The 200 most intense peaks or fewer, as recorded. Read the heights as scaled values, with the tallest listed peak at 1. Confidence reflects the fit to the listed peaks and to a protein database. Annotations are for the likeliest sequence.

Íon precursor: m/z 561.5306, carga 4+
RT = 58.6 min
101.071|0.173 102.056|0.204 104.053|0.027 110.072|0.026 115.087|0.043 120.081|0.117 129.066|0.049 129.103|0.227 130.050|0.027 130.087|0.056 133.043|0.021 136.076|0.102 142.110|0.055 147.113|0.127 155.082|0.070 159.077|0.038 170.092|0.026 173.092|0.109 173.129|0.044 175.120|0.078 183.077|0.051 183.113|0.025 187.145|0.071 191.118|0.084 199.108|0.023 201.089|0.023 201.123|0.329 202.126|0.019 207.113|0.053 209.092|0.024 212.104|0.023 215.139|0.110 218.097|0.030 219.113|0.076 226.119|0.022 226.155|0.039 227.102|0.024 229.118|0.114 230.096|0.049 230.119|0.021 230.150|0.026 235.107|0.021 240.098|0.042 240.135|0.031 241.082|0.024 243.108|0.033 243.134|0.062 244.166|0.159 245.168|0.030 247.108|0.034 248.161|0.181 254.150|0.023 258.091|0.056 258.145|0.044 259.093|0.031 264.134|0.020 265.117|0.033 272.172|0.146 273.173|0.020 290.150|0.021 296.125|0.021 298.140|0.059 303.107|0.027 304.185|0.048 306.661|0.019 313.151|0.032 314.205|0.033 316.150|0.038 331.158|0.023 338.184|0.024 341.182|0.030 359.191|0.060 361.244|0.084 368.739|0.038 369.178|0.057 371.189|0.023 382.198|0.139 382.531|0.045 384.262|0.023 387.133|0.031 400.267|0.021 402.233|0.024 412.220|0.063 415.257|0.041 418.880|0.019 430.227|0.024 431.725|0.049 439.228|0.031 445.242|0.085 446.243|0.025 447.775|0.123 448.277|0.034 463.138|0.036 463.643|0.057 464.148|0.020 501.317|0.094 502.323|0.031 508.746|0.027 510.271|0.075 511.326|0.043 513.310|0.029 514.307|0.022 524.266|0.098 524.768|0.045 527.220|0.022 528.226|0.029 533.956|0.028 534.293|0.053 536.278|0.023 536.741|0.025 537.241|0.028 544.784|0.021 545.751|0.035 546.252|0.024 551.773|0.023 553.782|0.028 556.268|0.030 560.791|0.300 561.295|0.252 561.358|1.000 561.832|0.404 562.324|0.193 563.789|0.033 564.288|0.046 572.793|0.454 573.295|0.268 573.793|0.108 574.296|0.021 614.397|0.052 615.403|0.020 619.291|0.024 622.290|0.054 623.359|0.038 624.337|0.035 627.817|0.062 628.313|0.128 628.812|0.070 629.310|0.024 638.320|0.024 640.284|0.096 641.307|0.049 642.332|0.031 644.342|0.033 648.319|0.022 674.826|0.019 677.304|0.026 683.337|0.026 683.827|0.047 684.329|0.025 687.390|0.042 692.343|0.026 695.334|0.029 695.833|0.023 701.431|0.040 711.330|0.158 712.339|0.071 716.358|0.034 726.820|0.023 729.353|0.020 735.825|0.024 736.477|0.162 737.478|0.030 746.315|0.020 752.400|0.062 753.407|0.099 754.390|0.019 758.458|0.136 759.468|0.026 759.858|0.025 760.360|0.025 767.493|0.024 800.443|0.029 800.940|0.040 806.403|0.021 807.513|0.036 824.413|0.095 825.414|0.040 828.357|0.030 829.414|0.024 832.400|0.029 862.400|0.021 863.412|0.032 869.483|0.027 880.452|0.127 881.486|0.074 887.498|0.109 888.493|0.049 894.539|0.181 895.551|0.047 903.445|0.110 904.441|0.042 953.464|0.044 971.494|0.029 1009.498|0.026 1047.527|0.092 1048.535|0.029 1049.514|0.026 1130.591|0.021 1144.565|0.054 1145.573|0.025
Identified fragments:
m/z 147.113: y1 +K
m/z 244.166: y2 +P
m/z 400.267: y3 +R
m/z 501.317: y4 +T
m/z 614.397: y5 +L
m/z 701.431: y6 +S
m/z 758.458: y7 +G
m/z 887.498: y8 +E
m/z 1047.527: y9 +C[Carbamidomethyl]
m/z 524.266: y9²⁺
m/z 572.793: y10²⁺ +P
m/z 382.198: y10³⁺
m/z 201.089: b2 +EA
m/z 129.103: y1-H2O
m/z 130.087: y1-NH3
m/z 226.155: y2-H2O
m/z 869.483: y8-H2O
m/z 563.789: y10-H2O²⁺
m/z 627.817: y11-H2O²⁺
m/z 628.313: y11-NH3²⁺
m/z 692.343: y12-H2O²⁺
m/z 183.077: b2-H2O
m/z 711.330: b7-H2O
m/z 824.413: b8-H2O
m/z 953.464: b9-H2O
m/z 102.056: a1
m/z 173.092: a2
m/z 240.135: int(GSL-H2O)
m/z 258.145: int(GSL)
m/z 359.191: int(GSLT)
m/z 384.262: int(KAAL)
m/z 387.133: int(PC[Carbamidomethyl]E)
m/z 101.071: immonium Q
m/z 133.043: immonium C(cam)
m/z 245.168: y2 iso1
m/z 382.531: y10³⁺ iso1
m/z 502.323: y4 iso1
m/z 524.768: y9²⁺ iso1
m/z 564.288: y10-H2O²⁺ iso1
m/z 573.295: y10²⁺ iso1
m/z 573.793: y10²⁺ iso2
m/z 574.296: y10²⁺ iso3
m/z 615.403: y5 iso1
m/z 628.812: y11-NH3²⁺ iso1
m/z 629.310: y11-NH3²⁺ iso2
m/z 712.339: b7-H2O iso1
m/z 759.468: y7 iso1
m/z 825.414: b8-H2O iso1
m/z 1048.535: y9 iso1
Ranking:
1. EAEEKAALEQPC[Carbamidomethyl]EGSLTRPK: 90%
Modifications: carbamidomethylation on C12; Monoisotopic mass: 2242.0900 Da; Backbone bonds with an ion: 11 of 19; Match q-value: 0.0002; Order taken from the database: E1-A2, E3-Q10
Likely co-fragmented peptide: DISAPKPGPLK/2 at m/z 561.83, with b2 229.118, b3 316.150, y5 511.326, y7 736.477, y8 807.513, y9 894.539

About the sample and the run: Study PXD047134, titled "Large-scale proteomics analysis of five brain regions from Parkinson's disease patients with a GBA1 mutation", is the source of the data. This sample is of Homo sapiens origin. The sample was digested using trypsin. Instrument = Q Exactive HF; fragmentation = HCD.